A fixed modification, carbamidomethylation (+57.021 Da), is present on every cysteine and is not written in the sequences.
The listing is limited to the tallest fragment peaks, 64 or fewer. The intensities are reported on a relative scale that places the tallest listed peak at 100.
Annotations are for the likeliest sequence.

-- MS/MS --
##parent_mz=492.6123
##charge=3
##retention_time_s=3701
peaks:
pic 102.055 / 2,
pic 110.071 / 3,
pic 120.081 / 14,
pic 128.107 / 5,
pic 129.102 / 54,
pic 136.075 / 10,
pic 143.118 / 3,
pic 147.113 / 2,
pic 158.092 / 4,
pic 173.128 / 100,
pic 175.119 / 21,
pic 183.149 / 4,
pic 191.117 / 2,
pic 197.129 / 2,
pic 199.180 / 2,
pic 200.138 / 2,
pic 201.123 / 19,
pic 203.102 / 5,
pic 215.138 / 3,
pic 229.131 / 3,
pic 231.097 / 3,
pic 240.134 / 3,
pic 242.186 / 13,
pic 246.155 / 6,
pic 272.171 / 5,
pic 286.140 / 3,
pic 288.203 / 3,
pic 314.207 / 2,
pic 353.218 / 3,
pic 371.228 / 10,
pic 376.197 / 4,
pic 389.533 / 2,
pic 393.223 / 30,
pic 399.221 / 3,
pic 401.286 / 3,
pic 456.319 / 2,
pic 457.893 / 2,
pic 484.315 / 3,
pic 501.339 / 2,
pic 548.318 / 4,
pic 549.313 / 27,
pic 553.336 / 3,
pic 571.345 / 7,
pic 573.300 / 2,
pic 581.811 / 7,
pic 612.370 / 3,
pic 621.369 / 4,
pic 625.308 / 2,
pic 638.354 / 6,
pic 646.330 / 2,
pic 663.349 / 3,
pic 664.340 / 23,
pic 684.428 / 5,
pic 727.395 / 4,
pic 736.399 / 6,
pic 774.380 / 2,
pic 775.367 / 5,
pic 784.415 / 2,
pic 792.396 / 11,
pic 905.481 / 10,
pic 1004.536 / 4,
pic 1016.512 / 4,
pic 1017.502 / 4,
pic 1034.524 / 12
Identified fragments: y(1) 175.119; y(2) 246.155; y(3) 393.223; y(5) 549.313; y(6) 664.340; y(7) 792.396; y(8) 905.481; y(9) 1034.524; y(10)(2+) 581.811; y(11)(2+) 638.354; b(2) 201.123; b(3) 314.207; b(5) 571.345; b(6) 684.428; y(1)-NH3 158.092; y(2)-NH3 229.131; y(3)-NH3 376.197; y(6)-H2O 646.330; y(7)-NH3 775.367; y(9)-H2O 1016.512; y(9)-NH3 1017.502; y(10)-NH3(2+) 573.300; b(5)-H2O 553.336; a(2) 173.128; int(LK) 242.186; int(LKE-H2O) 353.218; int(LKE) 371.228; int(ILKE) 484.315; imm E 102.055; imm F 120.081
Likeliest peptide: SILKEIQDGVFAR (prob. 99%)
Modifications: none
Chemical formula: C66H110N18O20
Theoretical neutral mass: 1474.8144 Da
Precursor mass error: +0.5 ppm
Share of listed intensity explained: 70%
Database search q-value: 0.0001

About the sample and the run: The origin of the sample is Moorella thermoacetica ATCC 39073. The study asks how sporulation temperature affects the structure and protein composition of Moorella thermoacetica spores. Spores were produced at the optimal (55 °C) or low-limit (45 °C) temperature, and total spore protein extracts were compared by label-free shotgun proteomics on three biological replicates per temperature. The sample: strain: ATCC 39073; material: spores; treatment: sporulation at 55 °C; medium: meat liver agar; extract: total spore protein extract. The enzyme used for digestion was trypsin. Spectra from Exactive Plus, fragmentation method HCD.